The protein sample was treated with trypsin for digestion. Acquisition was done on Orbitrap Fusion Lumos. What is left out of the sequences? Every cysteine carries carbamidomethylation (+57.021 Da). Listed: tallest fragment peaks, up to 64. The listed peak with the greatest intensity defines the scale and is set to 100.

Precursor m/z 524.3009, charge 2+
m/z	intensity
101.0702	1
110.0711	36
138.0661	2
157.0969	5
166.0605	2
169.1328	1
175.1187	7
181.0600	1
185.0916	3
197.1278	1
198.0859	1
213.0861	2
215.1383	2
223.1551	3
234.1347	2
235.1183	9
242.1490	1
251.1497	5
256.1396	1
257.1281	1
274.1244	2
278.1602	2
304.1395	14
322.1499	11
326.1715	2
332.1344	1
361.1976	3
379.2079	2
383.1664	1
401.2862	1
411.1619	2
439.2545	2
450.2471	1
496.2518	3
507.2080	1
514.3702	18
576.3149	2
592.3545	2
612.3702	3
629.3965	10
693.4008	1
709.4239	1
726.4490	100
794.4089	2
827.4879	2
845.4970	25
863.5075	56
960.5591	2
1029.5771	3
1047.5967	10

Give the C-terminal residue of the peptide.
Arginine, i.e. R.

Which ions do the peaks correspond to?
175.1187 y1; 401.2862 y3; 514.3702 y4; 629.3965 y5; 726.4490 y6; 863.5075 y7; 960.5591 y8; 185.0916 b2; 322.1499 b3; 612.3702 y5-NH3; 709.4239 y6-NH3; 845.4970 y7-H2O; 304.1395 b3-H2O; 157.0969 a2; 1047.5967 prec; 213.0861 PD internal; 235.1183 PH internal; 326.1715 PDI internal; 439.2545 PDIL internal; 110.0711 imm. H

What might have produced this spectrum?
SPHPDILIR - 99%

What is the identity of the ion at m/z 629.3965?
mz=629.3965; ion=y5; description=the last 5 residues (DILIR), charge 1+

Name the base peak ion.
Peak at m/z 726.4490, assigned y6: the last 6 residues (PDILIR), charge 1+.